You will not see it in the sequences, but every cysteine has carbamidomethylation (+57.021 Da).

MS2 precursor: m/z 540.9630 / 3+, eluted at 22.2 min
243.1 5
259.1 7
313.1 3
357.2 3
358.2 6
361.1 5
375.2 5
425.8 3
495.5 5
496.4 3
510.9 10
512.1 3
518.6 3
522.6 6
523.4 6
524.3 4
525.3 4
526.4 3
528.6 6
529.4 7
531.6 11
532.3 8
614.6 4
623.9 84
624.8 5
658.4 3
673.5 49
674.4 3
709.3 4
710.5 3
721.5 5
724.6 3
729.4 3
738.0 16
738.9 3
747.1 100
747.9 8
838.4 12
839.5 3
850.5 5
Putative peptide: KFVPEGIEGRTPYK (0.99)
Modifications: none
Calculated monoisotopic mass: 1619.8671 Da
Matched intensity: 65%
Cleavages seen: 7 of 13
From protein: Inosine-5'-monophosphate dehydrogenase (guaB, P21879)
Location: 412-425
Species: Bacillus subtilis
Neutral mass: 1619.867 Da
Ion assignments:
721.5  y(6)
850.5  y(7)
425.8  y(7)++
510.9  y(9)++
623.9  y(11)++
673.5  y(12)++
747.1  y(13)++
375.2  b(3)
658.4  b(6)
738.0  b(13)++ or y(13)-H2O++

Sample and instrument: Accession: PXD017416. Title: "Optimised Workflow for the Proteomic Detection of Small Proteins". Source organism: Bacillus subtilis subsp. subtilis str. 168. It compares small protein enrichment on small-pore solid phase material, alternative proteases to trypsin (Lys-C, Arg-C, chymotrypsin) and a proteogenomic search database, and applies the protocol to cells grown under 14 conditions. Recorded for this sample: strain: 168 trp+; material: cells (intracellular proteins); extract: Lys-C digest; method: LTQ Orbitrap Elite, CID. Proteins were proteolysed with trypsin. How were the ions fragmented? By CID. Fragment masses are of low resolution, good to about 0.5 m/z.